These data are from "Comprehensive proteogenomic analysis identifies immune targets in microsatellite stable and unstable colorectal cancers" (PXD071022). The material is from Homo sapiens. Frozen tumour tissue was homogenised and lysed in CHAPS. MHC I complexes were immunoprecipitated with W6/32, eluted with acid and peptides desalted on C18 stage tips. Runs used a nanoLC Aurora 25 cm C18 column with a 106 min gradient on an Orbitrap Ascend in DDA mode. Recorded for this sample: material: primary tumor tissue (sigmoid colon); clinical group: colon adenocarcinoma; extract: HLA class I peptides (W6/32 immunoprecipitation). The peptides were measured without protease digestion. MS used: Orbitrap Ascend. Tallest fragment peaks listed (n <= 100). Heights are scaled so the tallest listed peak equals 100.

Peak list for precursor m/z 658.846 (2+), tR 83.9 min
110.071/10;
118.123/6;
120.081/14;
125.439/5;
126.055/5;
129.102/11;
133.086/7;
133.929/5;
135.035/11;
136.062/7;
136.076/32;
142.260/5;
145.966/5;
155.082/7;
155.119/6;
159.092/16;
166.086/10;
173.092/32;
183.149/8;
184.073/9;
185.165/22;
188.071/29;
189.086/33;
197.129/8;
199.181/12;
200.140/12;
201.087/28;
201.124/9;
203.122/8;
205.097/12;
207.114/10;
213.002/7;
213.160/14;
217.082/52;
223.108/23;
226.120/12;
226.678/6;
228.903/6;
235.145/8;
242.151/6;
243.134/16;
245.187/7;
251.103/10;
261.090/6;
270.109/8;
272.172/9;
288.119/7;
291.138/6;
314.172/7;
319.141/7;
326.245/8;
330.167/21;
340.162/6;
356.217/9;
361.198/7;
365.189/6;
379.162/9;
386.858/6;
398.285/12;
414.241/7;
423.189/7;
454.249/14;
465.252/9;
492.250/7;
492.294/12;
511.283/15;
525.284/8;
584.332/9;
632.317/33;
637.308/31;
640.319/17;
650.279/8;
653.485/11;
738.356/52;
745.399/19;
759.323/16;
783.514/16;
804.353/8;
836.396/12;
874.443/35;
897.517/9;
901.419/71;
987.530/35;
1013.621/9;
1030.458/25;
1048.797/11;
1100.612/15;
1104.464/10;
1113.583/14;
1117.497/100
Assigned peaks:
205.097,y1
319.141,y2
632.317,y5
745.399,y6
874.443,y7
987.530,y8
1100.612,y9
217.082,b2
330.167,b3
189.086,a2
356.217,internal EIL
159.092,W immonium
Likeliest peptide: SEILEIKGQNW
Reliability: very high, 99%
Mods: none; Calculated monoisotopic mass: 1315.6772 Da; Cleavages seen: 7 of 10; Precursor neutral mass: 1315.677 Da; Stretches of unproven order: S1-E2, K7-Q9
Probable co-eluting peptide: AESEYTFERW, charge 2, m/z 659.29; its peaks: b2 201.087, b3 288.119, y2 361.198, y4 637.308, y5 738.356, y6 901.419, y7 1030.458, y8 1117.497